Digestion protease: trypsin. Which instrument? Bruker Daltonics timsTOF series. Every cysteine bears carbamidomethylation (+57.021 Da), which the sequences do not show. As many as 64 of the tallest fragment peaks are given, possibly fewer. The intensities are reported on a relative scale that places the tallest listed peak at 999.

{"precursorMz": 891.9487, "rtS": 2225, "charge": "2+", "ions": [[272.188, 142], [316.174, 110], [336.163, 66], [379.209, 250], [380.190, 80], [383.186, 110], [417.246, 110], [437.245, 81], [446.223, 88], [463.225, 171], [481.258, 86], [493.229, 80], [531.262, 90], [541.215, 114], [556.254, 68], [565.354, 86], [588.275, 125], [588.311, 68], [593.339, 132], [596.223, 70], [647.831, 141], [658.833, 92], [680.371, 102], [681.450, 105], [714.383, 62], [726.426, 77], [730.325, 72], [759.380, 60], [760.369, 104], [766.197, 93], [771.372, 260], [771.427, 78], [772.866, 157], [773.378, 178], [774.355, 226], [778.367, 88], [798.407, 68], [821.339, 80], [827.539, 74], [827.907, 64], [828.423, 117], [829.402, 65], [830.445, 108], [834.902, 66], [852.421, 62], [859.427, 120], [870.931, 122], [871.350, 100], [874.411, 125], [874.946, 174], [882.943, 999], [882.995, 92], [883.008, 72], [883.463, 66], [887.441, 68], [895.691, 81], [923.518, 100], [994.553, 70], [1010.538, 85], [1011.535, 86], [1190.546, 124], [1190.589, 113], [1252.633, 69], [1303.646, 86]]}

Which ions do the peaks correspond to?
588.275 is y6, 774.355 is y7 +W, 887.441 is y8 +L, 1190.546 is y11 +SDT, 1303.646 is y12 +L, 771.372 is y14 2+ +HT, 827.907 is y15 2+ +L, 379.209 is b3 +QLH, 593.339 is b5 +TL, 680.371 is b6 +S, 1252.633 is b11, 463.225 is b4-NH3, 778.367 is b7-NH3, 882.943 is p-H2O 2+

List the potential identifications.
QLHTLSDTLWGPGDSR
P(correct): 99%

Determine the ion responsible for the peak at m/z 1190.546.
For m/z 1190.546, the assignment is y11: the last 11 residues (SDTLWGPGDSR), charge 1+.

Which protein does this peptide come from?
Carbonic anhydrase 9 (CA9, Q16790, Homo sapiens), residues 355 to 370.

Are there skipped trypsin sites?
Zero missed sites.

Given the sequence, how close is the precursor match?
The error is +7.4 ppm, given a calculated m/z of 891.9421.